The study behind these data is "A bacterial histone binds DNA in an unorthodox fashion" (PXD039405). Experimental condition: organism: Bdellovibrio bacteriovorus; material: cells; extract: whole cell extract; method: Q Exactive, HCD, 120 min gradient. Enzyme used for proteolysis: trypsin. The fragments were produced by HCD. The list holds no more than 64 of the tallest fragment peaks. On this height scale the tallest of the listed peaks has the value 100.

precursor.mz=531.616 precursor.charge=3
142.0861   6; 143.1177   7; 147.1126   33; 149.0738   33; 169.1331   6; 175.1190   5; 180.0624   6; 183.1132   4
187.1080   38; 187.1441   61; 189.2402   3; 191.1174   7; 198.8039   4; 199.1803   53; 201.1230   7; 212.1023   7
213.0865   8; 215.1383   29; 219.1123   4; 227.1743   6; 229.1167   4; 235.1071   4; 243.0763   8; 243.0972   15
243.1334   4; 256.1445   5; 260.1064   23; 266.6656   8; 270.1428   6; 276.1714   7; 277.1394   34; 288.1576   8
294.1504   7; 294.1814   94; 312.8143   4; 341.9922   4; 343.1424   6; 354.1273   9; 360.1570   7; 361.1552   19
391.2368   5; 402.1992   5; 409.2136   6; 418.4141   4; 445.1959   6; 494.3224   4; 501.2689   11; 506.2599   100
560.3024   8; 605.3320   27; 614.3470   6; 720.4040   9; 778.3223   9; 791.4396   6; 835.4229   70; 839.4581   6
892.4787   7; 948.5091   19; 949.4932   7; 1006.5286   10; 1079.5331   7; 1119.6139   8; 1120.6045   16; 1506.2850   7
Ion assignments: [(147.11, "y(1)"), (294.18, "y(2)"), (409.21, "y(3)"), (506.26, "y(4)"), (605.33, "y(5)"), (791.44, "y(6)"), (892.48, "y(7)"), (1006.53, "y(8)"), (1119.61, "y(9)"), (560.30, "y(9)^2+"), (260.11, "b(2)"), (361.16, "b(3)"), (276.17, "y(2)-H2O"), (243.08, "b(2)-NH3"), (343.14, "b(3)-H2O"), (360.16, "internal PDF"), (402.20, "internal NTK(cm)"), (501.27, "internal NTK(cm)V")]
Hits:
#1 MQTIINTK(cm)VPDFK | 0.75
Neutral mass: 1591.826 Da